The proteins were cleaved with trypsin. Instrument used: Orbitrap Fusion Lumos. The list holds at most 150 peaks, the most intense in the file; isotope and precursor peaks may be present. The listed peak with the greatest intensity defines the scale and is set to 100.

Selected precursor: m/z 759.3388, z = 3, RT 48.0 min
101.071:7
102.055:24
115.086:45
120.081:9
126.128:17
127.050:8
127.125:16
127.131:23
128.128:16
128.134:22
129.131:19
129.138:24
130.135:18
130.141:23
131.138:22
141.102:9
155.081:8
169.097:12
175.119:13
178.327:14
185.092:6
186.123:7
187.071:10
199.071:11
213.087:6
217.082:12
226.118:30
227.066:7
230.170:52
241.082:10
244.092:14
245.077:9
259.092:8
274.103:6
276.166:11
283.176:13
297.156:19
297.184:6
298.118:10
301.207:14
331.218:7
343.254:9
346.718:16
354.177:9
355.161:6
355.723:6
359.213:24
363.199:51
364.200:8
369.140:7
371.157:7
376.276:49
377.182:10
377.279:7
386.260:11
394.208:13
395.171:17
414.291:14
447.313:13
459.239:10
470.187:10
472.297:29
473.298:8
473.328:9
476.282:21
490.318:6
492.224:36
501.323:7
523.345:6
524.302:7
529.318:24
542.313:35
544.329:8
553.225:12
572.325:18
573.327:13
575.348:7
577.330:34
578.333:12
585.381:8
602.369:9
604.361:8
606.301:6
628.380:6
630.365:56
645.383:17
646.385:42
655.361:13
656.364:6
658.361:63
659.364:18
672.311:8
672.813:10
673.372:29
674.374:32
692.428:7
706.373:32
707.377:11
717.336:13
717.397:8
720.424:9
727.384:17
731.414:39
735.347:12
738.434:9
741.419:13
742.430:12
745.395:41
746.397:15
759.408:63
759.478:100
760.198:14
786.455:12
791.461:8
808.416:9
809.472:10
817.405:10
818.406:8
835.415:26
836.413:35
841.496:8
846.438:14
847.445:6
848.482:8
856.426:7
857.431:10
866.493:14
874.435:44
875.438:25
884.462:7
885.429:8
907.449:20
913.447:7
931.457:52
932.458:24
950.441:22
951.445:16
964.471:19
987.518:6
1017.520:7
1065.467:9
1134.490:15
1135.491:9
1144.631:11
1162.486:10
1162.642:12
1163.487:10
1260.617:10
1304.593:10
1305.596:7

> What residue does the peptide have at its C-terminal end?
Arginine, written R.

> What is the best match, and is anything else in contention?
[TMT6plex]-ELGESEGLS[Phospho]DDEETISTR
Match confidence: confident, 99%

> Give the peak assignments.
102.055  immonium E
126.128  tag reporter
127.125  tag reporter
127.131  tag reporter
128.128  tag reporter
128.134  tag reporter
129.131  tag reporter
129.138  tag reporter
130.135  tag reporter
130.141  tag reporter
131.138  tag reporter
175.119  y1
230.170  tag ion
274.103  int. GES
276.166  y2
331.218  a1
359.213  b1
363.199  y3
364.200  y3 isotope
472.297  b2
473.298  b2 isotope
476.282  y4
501.323  a3
529.318  b3
577.330  y5
578.333  y5 isotope
630.365  a4
658.361  b4
659.364  b4 isotope
706.373  y6
707.377  y6 isotope
717.397  a5
727.384  b5-H2O
745.395  b5
746.397  b5 isotope
817.405  y7-H2O
818.406  y7-H2O isotope
835.415  y7
846.438  a6
847.445  a6 isotope
856.426  b6-H2O
874.435  b6
875.438  b6 isotope
913.447  b7-H2O
931.457  b7
932.458  b7 isotope
950.441  y8
951.445  y8 isotope
1065.467  y9
1134.490  y10-H3PO4
1135.491  y10-H3PO4 isotope
1304.593  y12-H3PO4
1305.596  y12-H3PO4 isotope

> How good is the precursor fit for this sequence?
Referenced to the computed m/z of 759.3387, the error is +0.1 ppm.